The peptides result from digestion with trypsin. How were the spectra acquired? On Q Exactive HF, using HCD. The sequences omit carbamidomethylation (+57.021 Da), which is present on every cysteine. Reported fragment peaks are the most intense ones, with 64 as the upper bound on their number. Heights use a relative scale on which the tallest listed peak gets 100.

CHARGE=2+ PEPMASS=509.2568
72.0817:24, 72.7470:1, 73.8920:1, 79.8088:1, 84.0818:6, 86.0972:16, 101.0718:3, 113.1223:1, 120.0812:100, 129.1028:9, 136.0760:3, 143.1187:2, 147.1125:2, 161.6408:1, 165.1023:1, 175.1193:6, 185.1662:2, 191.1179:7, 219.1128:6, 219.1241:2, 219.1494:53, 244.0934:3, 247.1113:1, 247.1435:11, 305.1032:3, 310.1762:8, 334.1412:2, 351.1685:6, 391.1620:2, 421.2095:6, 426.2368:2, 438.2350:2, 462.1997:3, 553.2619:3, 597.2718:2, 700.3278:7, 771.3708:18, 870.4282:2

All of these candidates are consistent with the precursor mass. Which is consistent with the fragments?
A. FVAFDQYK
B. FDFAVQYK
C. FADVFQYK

A, i.e. FVAFDQYK. Matching the b and y ions to the spectrum gives 8 for A, 4 for B and 6 for C.

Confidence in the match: 0.99
Fragment matches: 147.1125 (y_1), 310.1762 (y_2), 438.2350 (y_3), 553.2619 (y_4), 700.3278 (y_5), 771.3708 (y_6), 870.4282 (y_7), 247.1435 (b_2), 129.1028 (y_1-H2O), 421.2095 (y_3-NH3), 219.1494 (a_2), 191.1179 (int AF-CO), 219.1128 (int AF), 244.0934 (int DQ), 334.1412 (int AFD), 391.1620 (int FDQ), 462.1997 (int AFDQ), 72.0817 (Imm-V), 84.0818 (Imm-K-NH3), 101.0718 (Imm-Q), 120.0812 (Imm-F), 136.0760 (Imm-Y)